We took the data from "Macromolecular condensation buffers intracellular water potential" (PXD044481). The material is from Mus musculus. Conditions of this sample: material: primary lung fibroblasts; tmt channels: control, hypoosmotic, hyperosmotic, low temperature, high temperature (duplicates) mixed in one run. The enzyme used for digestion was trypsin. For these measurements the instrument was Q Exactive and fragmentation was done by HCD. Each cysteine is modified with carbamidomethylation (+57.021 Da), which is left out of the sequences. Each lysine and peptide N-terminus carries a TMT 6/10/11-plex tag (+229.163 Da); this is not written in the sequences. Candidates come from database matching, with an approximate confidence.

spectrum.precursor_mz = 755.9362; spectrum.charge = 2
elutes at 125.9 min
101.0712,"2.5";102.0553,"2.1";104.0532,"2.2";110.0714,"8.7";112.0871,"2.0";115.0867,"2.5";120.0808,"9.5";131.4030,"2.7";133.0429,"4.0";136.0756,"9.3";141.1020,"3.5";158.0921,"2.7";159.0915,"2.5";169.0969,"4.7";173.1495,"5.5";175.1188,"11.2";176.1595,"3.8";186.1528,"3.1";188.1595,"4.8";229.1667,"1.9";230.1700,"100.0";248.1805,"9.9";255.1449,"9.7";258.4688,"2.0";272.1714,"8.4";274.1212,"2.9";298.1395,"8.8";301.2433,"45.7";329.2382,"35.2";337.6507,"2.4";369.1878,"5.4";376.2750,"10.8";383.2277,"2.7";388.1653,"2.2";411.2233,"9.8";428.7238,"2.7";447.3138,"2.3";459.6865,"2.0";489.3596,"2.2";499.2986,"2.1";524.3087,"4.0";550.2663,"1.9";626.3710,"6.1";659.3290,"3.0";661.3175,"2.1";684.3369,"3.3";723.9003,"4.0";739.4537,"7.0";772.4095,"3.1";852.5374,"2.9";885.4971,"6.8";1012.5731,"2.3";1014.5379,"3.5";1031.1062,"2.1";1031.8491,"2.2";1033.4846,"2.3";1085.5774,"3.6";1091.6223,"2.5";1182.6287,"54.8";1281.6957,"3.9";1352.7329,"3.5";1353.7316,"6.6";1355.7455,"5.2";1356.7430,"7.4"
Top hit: VPAELICLNPR [99%]
Modified residues: only the fixed ones; Chemical formula: C64[13C]4H116N17[15N]O18S; Bond coverage: 9 of 10; Protein: WD repeat-containing protein 46 (Wdr46, Q9Z0H1); Protein's organism: Mus musculus
Labelled peaks:
101.0712,"2.5" n/a;102.0553,"2.1" imm. E;104.0532,"2.2" n/a;110.0714,"8.7" n/a;112.0871,"2.0" imm. R-NH3;115.0867,"2.5" n/a;120.0808,"9.5" n/a;131.4030,"2.7" n/a;133.0429,"4.0" imm. C(cam);136.0756,"9.3" n/a;141.1020,"3.5" int PA-CO;158.0921,"2.7" y1-NH3;159.0915,"2.5" n/a;169.0969,"4.7" int PA;173.1495,"5.5" n/a;175.1188,"11.2" y1;176.1595,"3.8" n/a;186.1528,"3.1" n/a;188.1595,"4.8" n/a;229.1667,"1.9" n/a;230.1700,"100.0" intact tag;248.1805,"9.9" n/a;255.1449,"9.7" y2-NH3;258.4688,"2.0" n/a;272.1714,"8.4" y2;274.1212,"2.9" int IC;298.1395,"8.8" int PAE;301.2433,"45.7" a1;329.2382,"35.2" b1;337.6507,"2.4" n/a;369.1878,"5.4" y3-NH3;376.2750,"10.8" n/a;383.2277,"2.7" n/a;388.1653,"2.2" int CLN;411.2233,"9.8" int PAEL;428.7238,"2.7" n/a;447.3138,"2.3" n/a;459.6865,"2.0" n/a;489.3596,"2.2" n/a;499.2986,"2.1" y4;524.3087,"4.0" int PAELI;550.2663,"1.9" n/a;626.3710,"6.1" b4;659.3290,"3.0" y5;661.3175,"2.1" n/a;684.3369,"3.3" int PAELIC;723.9003,"4.0" n/a;739.4537,"7.0" b5;772.4095,"3.1" y6;852.5374,"2.9" b6;885.4971,"6.8" y7;1012.5731,"2.3" b7;1014.5379,"3.5" y8;1031.1062,"2.1" n/a;1031.8491,"2.2" n/a;1033.4846,"2.3" n/a;1085.5774,"3.6" y9;1091.6223,"2.5" n/a;1182.6287,"54.8" y10;1281.6957,"3.9" n/a;1352.7329,"3.5" n/a;1353.7316,"6.6" n/a;1355.7455,"5.2" n/a;1356.7430,"7.4" n/a